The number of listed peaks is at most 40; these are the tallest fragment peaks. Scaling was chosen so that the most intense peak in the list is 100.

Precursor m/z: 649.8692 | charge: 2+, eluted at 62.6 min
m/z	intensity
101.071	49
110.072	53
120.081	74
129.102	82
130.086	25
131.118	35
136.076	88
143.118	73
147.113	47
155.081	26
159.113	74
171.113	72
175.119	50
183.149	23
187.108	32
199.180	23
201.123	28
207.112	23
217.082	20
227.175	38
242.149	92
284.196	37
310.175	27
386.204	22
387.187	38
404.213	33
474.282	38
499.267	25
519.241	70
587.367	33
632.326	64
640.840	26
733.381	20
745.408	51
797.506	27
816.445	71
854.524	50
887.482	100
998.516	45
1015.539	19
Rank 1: GLLQAALLDQEK
Confidence: 0.99
Mods: none; Elemental formula: C57H99N15O19; Mass error: -0.2 ppm; Share of listed intensity explained: 59%; Bond coverage: 9 of 11; Protein match: Nuclear pore complex protein Nup214 (Nup214, Q9W1X4); Species: Drosophila melanogaster; Residues whose order the peaks leave open: G1-L2, Q10-E11
Ions assigned: 101.071 imm. Q | 129.102 y1-H2O+ | 130.086 y1-NH3+ | 143.118 a2+ | 147.113 y1+ | 171.113 b2+ | 199.180 internal LL-CO | 227.175 internal LL | 242.149 internal LQ | 284.196 b3+ | 386.204 y3-H2O+ | 387.187 y3-NH3+ | 404.213 y3+ | 499.267 y9-H2O++ | 519.241 y4+ | 632.326 y5+ | 745.408 y6+ | 816.445 y7+ | 887.482 y8+ | 998.516 y9-NH3+ | 1015.539 y9+

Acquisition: The sample comes from Drosophila melanogaster. Protein cleavage by trypsin. Instrument: Q Exactive, HCD.